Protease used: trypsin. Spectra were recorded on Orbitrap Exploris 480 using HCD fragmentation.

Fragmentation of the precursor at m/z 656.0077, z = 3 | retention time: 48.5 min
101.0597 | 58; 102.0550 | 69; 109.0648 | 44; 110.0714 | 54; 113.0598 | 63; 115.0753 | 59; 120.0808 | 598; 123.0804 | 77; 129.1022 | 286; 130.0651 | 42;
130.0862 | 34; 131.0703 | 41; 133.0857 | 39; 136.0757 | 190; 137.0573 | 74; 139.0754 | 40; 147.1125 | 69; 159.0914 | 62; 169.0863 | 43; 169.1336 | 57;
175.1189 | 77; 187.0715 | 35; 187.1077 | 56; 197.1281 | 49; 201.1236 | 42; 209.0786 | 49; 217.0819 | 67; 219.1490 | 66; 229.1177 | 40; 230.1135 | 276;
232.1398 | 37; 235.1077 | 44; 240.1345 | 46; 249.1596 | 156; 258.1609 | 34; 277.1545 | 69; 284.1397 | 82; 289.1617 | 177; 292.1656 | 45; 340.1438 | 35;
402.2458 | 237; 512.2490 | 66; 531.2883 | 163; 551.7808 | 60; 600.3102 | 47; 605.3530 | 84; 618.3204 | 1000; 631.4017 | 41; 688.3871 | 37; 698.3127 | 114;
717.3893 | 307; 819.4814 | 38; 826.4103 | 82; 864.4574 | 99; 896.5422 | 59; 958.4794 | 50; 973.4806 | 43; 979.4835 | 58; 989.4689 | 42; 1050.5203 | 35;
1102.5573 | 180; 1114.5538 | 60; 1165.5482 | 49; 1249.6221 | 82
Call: IYKPWLDADFVSELGGR
Match confidence: 0.99
Not ruled out: n/a
PTMs: none
Formula: C92H136N22O26
Calculated monoisotopic mass: 1964.9996 Da
Cleavages seen: 13 of 16
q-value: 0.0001
Protein match: Argininosuccinate synthase (argG, A0AA37BVT4)
Location: 158-174
Observed mass: 1965.001 Da
Peak labels:
y1+	175.1189
y2+	232.1398
y3+	289.1617
y4+	402.2458
y5+	531.2883
y6+	618.3204
y7+	717.3893
y8+	864.4574
y9+	979.4835
y10+	1050.5203
y11+	1165.5482
b2+	277.1545
b5+	688.3871
b9+	1102.5573
b9++	551.7808
b10+	1249.6221
y6-H2O+	600.3102
a2+	249.1596
int. DA	187.0715
int. VS	187.1077
int. LD-CO	201.1236
int. SE	217.0819
int. LD	229.1177
int. PW	284.1397
int. YK	292.1656
int. PWLD	512.2490
int. PWLDAD	698.3127
imm E	102.0550
imm F	120.0808
imm Y	136.0757
imm W	159.0914